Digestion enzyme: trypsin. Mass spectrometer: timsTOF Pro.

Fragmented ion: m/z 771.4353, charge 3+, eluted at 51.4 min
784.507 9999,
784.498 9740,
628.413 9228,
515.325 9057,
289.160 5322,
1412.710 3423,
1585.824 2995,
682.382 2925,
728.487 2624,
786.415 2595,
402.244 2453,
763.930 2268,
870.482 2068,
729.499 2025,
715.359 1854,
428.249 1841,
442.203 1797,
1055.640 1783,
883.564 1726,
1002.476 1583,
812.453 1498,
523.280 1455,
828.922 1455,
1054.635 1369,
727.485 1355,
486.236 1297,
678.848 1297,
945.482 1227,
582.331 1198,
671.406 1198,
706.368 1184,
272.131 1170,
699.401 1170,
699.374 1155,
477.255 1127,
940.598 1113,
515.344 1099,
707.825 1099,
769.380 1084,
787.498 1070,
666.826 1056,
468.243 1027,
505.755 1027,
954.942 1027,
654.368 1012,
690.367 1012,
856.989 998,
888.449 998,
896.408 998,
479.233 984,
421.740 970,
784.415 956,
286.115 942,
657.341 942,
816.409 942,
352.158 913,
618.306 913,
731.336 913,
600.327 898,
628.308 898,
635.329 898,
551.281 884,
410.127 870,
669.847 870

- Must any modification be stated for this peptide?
  Modifications to report: none.

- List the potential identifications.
    VTNLGTLSTTGVNNGVGVLIIGGR, probability 99%

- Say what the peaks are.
  272.131 = y3-NH3; 286.115 = NNG internal; 289.160 = y3; 402.244 = y4; 428.249 = b4; 468.243 = b5-NH3; 515.325 = y5; 628.413 = y6; 654.368 = y14-NH3^2+; 671.406 = a7; 682.382 = b7-NH3; 699.401 = b7; 727.485 = y7; 763.930 = y16^2+; 784.507 = y8; 883.564 = y9; 940.598 = y10; 1054.635 = y11; 1055.640 = y11 M+1; 1412.710 = b15-NH3; 1585.824 = b17

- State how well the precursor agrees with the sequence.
  Calc. m/z 771.4359, error -0.8 ppm.

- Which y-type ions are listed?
  y3, y4, y5, y6, y7, y8, y9, y10, y11 and y16.

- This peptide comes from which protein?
  Autotransporter protein (CCNA_00290, A0A0H3C5K7), residues 78 to 101.

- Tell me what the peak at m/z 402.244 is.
  m/z 402.244, ion y4, the last 4 residues (IGGR), charge 1+.